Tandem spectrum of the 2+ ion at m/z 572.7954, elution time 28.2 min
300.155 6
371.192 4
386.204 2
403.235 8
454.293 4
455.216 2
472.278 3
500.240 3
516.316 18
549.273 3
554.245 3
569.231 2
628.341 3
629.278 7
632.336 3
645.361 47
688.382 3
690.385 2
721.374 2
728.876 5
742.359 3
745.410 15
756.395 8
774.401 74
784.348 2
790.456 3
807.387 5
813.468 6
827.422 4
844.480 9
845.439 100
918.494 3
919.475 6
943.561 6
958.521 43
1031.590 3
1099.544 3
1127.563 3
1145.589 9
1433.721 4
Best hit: GELAQ[Deamidated]EILDR
Assignment confidence: 99%
Modified residues: deamidation on Q5; Error: -0.8 ppm; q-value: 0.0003; Measured neutral mass: 1143.576 Da; Order not fixed by the main ion series: G1-E2, L8-R10
Interpreted peaks:
m/z 845.439: y7
m/z 774.401: y6
m/z 645.361: y5
m/z 958.521: y8
m/z 516.316: y4
m/z 403.235: y3
m/z 756.395: y6-H2O
m/z 629.278: b6
m/z 300.155: b3
m/z 371.192: b4
m/z 827.422: y7-H2O
m/z 742.359: b7
m/z 628.341: y5-NH3
m/z 500.240: b5
m/z 386.204: y3-NH3

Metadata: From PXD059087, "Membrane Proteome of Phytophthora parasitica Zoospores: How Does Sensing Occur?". Sample organism: Phytophthora nicotianae. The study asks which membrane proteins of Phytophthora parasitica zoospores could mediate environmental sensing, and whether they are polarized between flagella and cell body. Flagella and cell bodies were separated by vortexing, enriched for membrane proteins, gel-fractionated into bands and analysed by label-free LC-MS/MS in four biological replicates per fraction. Conditions of this sample: material: zoospore flagella membrane fraction; time: zoospore stage; medium: V8 liquid medium, then 2% water agar for 7 days, zoospores released in water; extract: membrane-enriched (Mem-PER), SDS-PAGE gel band in-gel tryptic digest. Enzyme used for proteolysis: trypsin. Acquired on timsTOF Pro.